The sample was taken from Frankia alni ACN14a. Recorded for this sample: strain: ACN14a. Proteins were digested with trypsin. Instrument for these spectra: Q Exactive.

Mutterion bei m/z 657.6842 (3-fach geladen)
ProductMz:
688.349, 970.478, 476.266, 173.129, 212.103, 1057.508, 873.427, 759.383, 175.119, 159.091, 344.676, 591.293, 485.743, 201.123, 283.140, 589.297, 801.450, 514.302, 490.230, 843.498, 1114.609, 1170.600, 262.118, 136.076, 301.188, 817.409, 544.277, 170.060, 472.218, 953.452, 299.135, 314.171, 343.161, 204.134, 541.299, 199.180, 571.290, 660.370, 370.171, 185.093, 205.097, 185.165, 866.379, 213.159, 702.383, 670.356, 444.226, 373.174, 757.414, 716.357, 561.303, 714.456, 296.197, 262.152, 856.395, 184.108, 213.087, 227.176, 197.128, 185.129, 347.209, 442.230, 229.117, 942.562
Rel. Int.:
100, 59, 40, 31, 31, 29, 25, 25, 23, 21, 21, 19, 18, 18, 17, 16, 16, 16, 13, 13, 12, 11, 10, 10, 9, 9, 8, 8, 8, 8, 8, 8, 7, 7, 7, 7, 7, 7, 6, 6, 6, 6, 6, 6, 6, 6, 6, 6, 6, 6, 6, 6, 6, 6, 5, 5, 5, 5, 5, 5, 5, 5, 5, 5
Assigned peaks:
175.119	y1
476.266	y4
591.293	y5
688.349	y6
344.676	y6++
759.383	y7
873.427	y8
970.478	y9
485.743	y9++
1057.508	y10
1170.600	y11
205.097	b2
262.118	b3
490.230	b5
589.297	b6
801.450	b8
856.395	y8-NH3
953.452	y9-NH3
472.218	b5-H2O
571.290	b6-H2O
670.356	b7-H2O
561.303	a6
173.129	internal IS-CO
184.108	internal PN-CO
185.093	internal SP
185.165	internal VI-CO
199.180	internal II-CO
201.123	internal IS
212.103	internal PN
213.087	internal PD
213.159	internal VI
227.176	internal II
229.117	internal LD
283.140	internal PNA
299.135	internal SPN
314.171	internal DVV
343.161	internal GGLD
370.171	internal SPNA
Sequences that fit:
1. FGGLDVVIISPNAPDAMVR (prob. 0.99)
Calculated mass: 1970.0295 Da
Share of listed intensity explained: 76%
Bond coverage: 13 of 18
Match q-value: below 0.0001
Protein match: Adenosine kinase (adoK, Q0RFH7)
Protein positions: 143-161
Taxon: Frankia alni